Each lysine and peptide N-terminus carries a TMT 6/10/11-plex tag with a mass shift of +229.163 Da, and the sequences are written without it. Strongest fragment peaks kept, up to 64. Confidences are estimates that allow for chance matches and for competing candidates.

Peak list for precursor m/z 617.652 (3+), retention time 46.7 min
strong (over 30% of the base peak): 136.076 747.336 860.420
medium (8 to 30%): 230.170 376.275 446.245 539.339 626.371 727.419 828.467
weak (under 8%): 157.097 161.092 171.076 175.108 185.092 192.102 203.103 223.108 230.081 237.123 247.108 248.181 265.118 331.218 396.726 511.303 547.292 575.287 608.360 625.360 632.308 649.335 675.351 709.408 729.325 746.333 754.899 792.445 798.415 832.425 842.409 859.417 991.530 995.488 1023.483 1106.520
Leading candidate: TDEGDLYTTSYK 0.99
Monoisotopic mass: 1849.9351 Da | Bonds covered: 11 of 11 | Organism: Drosophila melanogaster | Neutral mass: 1849.934 Da | Residues whose order the peaks leave open: none
Peak identities: 376.28 = y1; 539.34 = y2; 626.37 = y3; 727.42 = y4; 828.47 = y5; 991.53 = y6; 331.22 = b1; 446.25 = b2; 575.29 = b3; 632.31 = b4; 747.34 = b5; 860.42 = b6; 1023.48 = b7; 608.36 = y3-H2O; 709.41 = y4-H2O; 729.33 = b5-H2O; 842.41 = b6-H2O; 1106.52 = b8-H2O; 547.29 = a3; 832.43 = a6; 995.49 = a7; 175.11 = int(TT-CO); 185.09 = int(TT-H2O); 203.10 = int(TT); 237.12 = int(YT-CO); 247.11 = int(YT-H2O); 265.12 = int(YT); 136.08 = imm. Y; 230.17 = whole tag

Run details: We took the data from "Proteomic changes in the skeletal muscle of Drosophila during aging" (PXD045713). Biological source: Drosophila melanogaster. Digestion of the proteins employed trypsin. Acquisition: HCD on Orbitrap Fusion.